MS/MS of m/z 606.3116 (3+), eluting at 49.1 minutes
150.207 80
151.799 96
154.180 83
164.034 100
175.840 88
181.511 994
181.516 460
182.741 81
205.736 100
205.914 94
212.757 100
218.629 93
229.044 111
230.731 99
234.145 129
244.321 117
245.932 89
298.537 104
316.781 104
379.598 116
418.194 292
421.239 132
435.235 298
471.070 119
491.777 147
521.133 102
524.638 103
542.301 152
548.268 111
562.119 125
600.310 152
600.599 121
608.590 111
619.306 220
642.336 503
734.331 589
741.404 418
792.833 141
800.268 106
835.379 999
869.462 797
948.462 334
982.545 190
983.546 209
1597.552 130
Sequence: WRALDVQITDAANESK (very high, 99%)
Modifications: none
Chemical formula: C78H125N23O27
Calculated monoisotopic mass: 1815.9115 Da
Intensity explained: 56%
Bonds covered: 8 of 15
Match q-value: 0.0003
Protein: AAA+ ATPase domain-containing protein (CHLRE_11g476050v5, A0A2K3D8D3)
Species: Chlamydomonas reinhardtii
Neutral mass: 1815.913 Da
Fragment annotation:
- 234.145: y2
- 548.268: y5
- 619.306: y6
- 734.331: y7
- 835.379: y8
- 418.194: y8 2+
- 948.462: y9
- 642.336: b5
- 741.404: b6
- 869.462: b7
- 435.235: b7 2+
- 982.545: b8
- 491.777: b8 2+
- 542.301: b9 2+
- 600.310: parent-H2O 3+
- 983.546: b8 isotope

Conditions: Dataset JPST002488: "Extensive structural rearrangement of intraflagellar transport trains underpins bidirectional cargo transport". Organism(s): Chlamydomonas reinhardtii. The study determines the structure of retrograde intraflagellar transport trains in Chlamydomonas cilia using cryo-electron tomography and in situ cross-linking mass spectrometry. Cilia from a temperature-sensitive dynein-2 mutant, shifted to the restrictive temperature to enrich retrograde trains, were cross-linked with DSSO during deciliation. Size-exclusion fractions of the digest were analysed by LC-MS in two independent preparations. Sample details: strain: CC-4422 (dhc1b-3, mt+); genotype: dhc1b-3 temperature-sensitive dynein-2 heavy chain mutant; material: cilia; treatment: 34 °C for 10 hours, in situ DSSO cross-linking; medium: Tris-acetate-phosphate (TAP); extract: DSSO cross-linked peptides, size exclusion chromatography fraction; fraction: SEC B12. The peptides result from digestion with trypsin. Spectrometer: Orbitrap Eclipse.